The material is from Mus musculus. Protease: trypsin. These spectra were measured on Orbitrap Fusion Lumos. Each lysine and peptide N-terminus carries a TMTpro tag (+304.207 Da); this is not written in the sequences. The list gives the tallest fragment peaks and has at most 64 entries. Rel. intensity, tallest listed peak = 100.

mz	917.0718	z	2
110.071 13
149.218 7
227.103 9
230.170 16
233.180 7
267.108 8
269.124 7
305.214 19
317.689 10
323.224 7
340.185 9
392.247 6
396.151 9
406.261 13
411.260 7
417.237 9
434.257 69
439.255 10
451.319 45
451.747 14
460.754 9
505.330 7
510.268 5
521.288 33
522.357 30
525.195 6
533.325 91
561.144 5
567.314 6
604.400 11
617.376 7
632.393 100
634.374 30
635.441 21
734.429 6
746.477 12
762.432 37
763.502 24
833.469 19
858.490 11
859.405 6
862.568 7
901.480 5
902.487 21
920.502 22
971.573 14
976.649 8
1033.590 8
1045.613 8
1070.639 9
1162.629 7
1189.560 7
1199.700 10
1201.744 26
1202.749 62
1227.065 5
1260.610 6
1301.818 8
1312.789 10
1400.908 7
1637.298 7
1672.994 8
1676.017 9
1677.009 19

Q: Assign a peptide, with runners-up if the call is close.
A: {"EVVPELVQLAK": "99%"}

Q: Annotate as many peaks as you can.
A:
* 227.103 = internal-PE
* 305.214 = whole tag
* 340.185 = internal-PEL
* 406.261 = a1
* 434.257 = b1
* 439.255 = internal-VPEL
* 451.319 = y1
* 505.330 = a2
* 522.357 = y2
* 533.325 = b2
* 567.314 = internal-PELVQ
* 604.400 = a3
* 632.393 = b3
* 635.441 = y3
* 746.477 = y4-17
* 763.502 = y4
* 858.490 = b5
* 862.568 = y5
* 971.573 = b6
* 1070.639 = b7
* 1201.744 = y8

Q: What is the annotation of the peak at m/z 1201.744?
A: m/z 1201.744 is assigned as y8, that is, the last 8 residues (PELVQLAK), charge 1+.

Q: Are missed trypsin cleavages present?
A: Missed sites: 0.

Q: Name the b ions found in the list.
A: b1, b2, b3, b5, b6 and b7.

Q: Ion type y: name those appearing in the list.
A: y1, y2, y3, y4, y5 and y8.